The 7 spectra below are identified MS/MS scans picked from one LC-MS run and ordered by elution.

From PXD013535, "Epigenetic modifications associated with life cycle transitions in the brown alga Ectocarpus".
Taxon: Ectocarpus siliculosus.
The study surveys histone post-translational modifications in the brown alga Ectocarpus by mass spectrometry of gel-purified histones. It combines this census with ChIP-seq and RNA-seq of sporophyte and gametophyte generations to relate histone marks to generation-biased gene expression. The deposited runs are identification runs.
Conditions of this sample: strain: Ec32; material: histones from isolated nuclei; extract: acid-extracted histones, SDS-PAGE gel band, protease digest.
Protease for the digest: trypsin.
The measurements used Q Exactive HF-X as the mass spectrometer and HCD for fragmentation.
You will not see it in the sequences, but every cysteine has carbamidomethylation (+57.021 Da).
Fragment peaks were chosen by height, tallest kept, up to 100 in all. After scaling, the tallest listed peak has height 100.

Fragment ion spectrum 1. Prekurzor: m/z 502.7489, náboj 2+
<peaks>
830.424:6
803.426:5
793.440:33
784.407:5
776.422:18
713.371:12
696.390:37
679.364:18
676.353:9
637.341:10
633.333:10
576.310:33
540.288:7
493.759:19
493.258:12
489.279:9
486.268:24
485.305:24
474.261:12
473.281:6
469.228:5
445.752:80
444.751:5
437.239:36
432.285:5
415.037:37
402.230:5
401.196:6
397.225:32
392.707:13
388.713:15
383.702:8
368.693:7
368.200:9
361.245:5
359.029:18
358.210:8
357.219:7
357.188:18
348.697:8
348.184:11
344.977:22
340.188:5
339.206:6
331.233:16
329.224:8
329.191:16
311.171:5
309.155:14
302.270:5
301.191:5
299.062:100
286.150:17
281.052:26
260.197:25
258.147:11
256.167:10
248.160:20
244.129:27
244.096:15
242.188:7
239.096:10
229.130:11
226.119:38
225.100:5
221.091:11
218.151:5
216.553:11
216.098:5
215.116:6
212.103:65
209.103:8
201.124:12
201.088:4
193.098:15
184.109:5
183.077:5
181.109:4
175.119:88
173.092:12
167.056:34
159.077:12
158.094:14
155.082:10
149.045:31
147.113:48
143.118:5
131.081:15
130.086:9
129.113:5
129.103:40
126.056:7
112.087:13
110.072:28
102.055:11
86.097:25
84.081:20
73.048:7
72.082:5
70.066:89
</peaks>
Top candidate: GYAHSTAAAR (99%)
Modified residues: none
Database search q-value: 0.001
Precursor neutral mass: 1003.483 Da
Explained peaks: 110.072 H immonium, 112.087 R-NH3 immonium, 129.113 R immonium, 158.094 y_1-NH3, 175.119 y_1, 193.098 a_2, 221.091 b_2, 229.130 y_2-NH3, 348.184 y_7-H2O^2, 357.188 y_7^2, 383.702 y_8-H2O^2, 392.707 y_8^2, 489.279 y_5, 576.310 y_6, 713.371 y_7, 784.407 y_8

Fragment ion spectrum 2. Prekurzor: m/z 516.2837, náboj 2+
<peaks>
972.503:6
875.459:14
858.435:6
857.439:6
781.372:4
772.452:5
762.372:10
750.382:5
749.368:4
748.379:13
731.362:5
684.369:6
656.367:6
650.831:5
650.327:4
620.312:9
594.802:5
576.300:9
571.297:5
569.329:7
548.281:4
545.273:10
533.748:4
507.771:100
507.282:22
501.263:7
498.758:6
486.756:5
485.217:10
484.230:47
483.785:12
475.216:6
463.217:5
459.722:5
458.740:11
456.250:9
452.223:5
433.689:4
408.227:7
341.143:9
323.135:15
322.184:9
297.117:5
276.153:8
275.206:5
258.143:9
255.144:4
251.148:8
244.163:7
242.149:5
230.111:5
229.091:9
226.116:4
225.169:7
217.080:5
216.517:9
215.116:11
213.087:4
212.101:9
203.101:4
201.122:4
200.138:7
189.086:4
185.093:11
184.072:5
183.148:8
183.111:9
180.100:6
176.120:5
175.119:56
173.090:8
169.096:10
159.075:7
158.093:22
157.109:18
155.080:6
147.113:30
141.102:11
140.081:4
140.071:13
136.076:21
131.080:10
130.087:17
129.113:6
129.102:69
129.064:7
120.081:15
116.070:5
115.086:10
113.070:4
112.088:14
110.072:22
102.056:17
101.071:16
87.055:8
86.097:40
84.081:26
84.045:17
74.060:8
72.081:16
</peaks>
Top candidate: RIGEISGSGR (99%)
Modified residues: none
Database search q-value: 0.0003
Precursor neutral mass: 1030.553 Da
Explained peaks: 84.045 E-H2O immonium, 86.097 L/I immonium, 102.056 E immonium, 129.113 a_1, 158.093 y_1-NH3, 175.119 y_1, 176.120 y_1+i, 215.116 y_2-NH3, 258.143 internal ISG, 456.250 b_4, 463.217 y_5, 507.282 prec-H2O^2, 507.771 prec-NH3^2, 569.329 b_5, 576.300 y_6, 656.367 b_6, 762.372 y_8, 857.439 b_9, 858.435 y_9-NH3, 875.459 y_9

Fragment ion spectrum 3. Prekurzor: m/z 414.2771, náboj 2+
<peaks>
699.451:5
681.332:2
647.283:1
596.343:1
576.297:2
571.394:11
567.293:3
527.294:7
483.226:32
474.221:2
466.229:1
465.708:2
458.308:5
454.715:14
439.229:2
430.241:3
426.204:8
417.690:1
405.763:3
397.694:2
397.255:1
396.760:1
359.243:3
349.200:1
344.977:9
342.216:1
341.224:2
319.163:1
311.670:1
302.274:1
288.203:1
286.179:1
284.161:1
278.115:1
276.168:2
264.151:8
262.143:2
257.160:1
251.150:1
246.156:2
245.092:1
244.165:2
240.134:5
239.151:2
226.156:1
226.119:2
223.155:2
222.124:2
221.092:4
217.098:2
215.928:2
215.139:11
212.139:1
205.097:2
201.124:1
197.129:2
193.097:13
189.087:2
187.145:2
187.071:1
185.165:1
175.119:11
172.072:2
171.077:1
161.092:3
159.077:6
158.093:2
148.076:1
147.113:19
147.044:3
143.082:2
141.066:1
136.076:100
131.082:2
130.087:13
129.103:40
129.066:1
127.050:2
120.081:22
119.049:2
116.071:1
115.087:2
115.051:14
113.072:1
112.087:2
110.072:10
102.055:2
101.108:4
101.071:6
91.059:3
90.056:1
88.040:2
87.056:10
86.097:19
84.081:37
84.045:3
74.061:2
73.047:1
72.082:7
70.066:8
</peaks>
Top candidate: KQLVIAR (90%)
Modified residues: none
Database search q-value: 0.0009
Precursor neutral mass: 826.540 Da
Explained peaks: 72.082 V immonium, 84.045 Q-NH3 immonium, 84.081 K-NH3 immonium, 86.097 L/I immonium, 101.071 Q immonium, 101.108 a_1, 112.087 R-NH3 immonium, 158.093 y_1-NH3, 175.119 y_1, 226.156 b_4-H2O^2, 239.151 b_2-H2O, 240.134 b_2-NH3, 246.156 y_2, 257.160 b_2, 342.216 y_3-NH3, 359.243 y_3, 405.763 prec-NH3^2, 458.308 y_4, 571.394 y_5, 699.451 y_6

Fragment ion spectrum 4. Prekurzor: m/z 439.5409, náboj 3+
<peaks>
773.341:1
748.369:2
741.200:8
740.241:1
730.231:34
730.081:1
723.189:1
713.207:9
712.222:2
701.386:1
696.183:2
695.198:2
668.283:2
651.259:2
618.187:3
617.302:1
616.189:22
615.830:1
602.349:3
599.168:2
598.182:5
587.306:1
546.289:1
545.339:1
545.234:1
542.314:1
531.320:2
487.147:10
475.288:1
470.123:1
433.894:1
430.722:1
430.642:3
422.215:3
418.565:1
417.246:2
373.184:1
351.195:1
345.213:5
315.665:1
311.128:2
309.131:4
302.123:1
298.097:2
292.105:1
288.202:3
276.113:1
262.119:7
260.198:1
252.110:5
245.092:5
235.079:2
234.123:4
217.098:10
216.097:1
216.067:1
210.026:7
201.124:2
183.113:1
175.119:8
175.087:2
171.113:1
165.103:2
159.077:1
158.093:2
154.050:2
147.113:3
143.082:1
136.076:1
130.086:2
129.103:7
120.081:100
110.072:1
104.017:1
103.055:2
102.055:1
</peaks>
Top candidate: CHCASVASVPTK (90%)
Modified residues: only the fixed ones
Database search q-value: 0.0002
Precursor neutral mass: 1315.601 Da
Explained peaks: 110.072 H immonium, 129.103 y_1-H2O, 130.086 y_1-NH3, 147.113 y_1, 298.097 b_2, 345.213 y_3, 531.320 y_5, 598.182 b_5-H2O, 602.349 y_6, 616.189 b_5

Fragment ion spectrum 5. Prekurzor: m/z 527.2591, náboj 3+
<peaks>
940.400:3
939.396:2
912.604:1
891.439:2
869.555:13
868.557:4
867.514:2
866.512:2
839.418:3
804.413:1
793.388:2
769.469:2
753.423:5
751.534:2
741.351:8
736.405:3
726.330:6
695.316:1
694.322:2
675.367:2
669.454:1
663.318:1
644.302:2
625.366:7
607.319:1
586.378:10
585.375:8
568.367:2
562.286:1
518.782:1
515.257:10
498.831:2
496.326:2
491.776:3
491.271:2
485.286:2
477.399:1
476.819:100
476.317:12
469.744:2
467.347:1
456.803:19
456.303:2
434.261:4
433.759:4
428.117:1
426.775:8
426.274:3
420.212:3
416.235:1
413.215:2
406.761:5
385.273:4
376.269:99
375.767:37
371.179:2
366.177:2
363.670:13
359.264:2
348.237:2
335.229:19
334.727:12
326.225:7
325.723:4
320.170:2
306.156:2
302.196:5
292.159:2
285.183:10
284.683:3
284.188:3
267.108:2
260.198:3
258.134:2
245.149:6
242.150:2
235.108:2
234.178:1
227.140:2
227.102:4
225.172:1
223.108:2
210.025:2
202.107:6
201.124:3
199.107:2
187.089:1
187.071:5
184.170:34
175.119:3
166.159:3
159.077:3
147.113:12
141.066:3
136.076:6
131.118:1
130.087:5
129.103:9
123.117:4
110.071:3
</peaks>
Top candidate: YRPGHDLPEPEGGR (90%)
Modified residues: none
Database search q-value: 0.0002
Precursor neutral mass: 1578.755 Da
Explained peaks: 110.071 H immonium, 136.076 Y immonium, 175.119 y_1, 258.134 y_5^2, 306.156 b_5^2, 320.170 b_2, 363.670 b_6^2, 371.179 y_7^2, 420.212 b_7^2, 515.257 y_5, 644.302 y_6, 694.322 b_13-H2O^2, 726.330 b_6, 741.351 y_7, 839.418 b_7
Likely interfering peptide: ADLQEHVIK [z=2] - 147.113 y_1, 187.071 b_2, 260.198 y_2, 359.264 y_3, 496.326 y_4, 625.366 y_5, 753.423 y_6, 793.388 b_7, 866.512 y_7

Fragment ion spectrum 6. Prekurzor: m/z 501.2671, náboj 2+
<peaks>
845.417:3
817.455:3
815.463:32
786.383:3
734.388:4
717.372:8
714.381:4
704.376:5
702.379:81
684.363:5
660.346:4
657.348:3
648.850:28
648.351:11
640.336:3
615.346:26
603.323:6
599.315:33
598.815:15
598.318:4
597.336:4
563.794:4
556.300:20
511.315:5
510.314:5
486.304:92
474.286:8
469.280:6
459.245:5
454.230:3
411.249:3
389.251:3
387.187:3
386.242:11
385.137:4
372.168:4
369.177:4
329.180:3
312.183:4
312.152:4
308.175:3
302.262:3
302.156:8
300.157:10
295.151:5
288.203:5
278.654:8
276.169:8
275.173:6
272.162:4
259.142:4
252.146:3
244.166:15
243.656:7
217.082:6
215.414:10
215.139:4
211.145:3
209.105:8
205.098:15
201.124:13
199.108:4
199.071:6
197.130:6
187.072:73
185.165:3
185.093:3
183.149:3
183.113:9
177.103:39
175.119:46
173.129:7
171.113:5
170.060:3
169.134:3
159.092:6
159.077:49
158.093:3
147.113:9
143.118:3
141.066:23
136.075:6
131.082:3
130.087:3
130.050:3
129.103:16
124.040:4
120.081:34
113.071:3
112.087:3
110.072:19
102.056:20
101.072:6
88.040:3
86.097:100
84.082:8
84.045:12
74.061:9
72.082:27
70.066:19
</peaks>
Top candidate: GELSEPLTR (99%)
Modified residues: none
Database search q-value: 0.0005
Precursor neutral mass: 1000.520 Da
Explained peaks: 70.066 P immonium, 74.061 T immonium, 84.045 E-H2O immonium, 86.097 L/I immonium, 102.056 E immonium, 112.087 R-NH3 immonium, 158.093 y_1-NH3, 159.077 a_2, 173.129 internal LS-CO, 175.119 y_1, 183.113 internal LS-H2O, 183.149 internal PL-CO, 187.072 b_2, 197.130 internal LT-H2O, 199.071 internal SE-H2O, 201.124 internal LS, 211.145 internal PL, 215.139 internal LT, 217.082 internal SE, 243.656 y_4^2, 259.142 y_2-NH3, 272.162 a_3, 276.169 y_2, 300.157 b_3, 308.175 y_5^2, 369.177 b_4-H2O, 387.187 b_4, 389.251 y_3, 469.280 y_4-NH3, 486.304 y_4, 597.336 y_5-H2O, 598.318 y_5-NH3, 615.346 y_5, 684.363 y_6-H2O, 702.379 y_6, 815.463 y_7

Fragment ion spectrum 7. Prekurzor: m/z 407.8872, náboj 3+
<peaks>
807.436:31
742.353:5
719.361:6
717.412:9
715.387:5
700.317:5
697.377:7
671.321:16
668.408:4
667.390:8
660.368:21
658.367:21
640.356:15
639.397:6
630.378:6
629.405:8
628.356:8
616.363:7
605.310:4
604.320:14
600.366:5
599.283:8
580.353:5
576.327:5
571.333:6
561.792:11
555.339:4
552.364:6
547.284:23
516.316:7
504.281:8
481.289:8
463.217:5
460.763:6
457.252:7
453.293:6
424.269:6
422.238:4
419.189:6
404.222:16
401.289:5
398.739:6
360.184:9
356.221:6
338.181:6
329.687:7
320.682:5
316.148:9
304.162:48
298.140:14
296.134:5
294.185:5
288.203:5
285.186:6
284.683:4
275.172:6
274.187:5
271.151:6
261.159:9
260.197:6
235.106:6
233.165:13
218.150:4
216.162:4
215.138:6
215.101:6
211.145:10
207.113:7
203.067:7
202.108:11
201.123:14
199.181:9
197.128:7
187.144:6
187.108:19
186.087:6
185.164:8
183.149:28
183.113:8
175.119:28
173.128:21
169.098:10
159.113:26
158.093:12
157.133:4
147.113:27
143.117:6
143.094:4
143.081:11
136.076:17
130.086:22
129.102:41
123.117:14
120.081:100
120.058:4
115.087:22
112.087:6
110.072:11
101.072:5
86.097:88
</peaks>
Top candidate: VDSIFIKDER (99%)
Modified residues: none
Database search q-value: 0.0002
Precursor neutral mass: 1220.640 Da
Explained peaks: 86.097 L/I immonium, 112.087 R-NH3 immonium, 120.081 F immonium, 158.093 y_1-NH3, 175.119 y_1, 187.108 a_2, 215.101 b_2, 298.140 internal DSI-H2O, 304.162 y_2, 316.148 internal DSI, 404.222 y_6^2, 419.189 y_3, 460.763 y_7^2, 463.217 internal DSIF, 504.281 y_8^2, 547.284 y_4, 561.792 y_9^2, 660.368 y_5, 807.436 y_6